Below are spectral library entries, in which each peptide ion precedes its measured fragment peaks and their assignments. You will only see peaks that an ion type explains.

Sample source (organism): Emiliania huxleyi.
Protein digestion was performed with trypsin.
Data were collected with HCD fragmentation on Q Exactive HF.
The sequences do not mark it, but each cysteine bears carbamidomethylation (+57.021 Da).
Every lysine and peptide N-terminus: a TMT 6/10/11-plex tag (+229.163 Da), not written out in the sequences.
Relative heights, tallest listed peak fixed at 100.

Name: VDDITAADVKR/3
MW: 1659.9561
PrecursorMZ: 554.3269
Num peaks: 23
112.087 6 Imm-R-17
157.109 4 y1-18
158.093 13 y1-17
175.119 100 y1
230.171 79 intact tag
301.244 10 a1
316.227 38 y3(2+)
329.239 8 b1
444.266 15 b2
515.352 5 y2-17
551.844 7 y8(2+)
559.293 41 b3
609.356 7 y9(2+)
614.418 3 y3-17
631.445 4 y3
666.870 5 y10(2+)
672.377 11 b4
755.413 5 b5-18
773.424 5 b5
844.460 3 b6
888.545 4 y6
989.593 4 y7
1030.526 7 b8
Assignment confidence: very high, 99%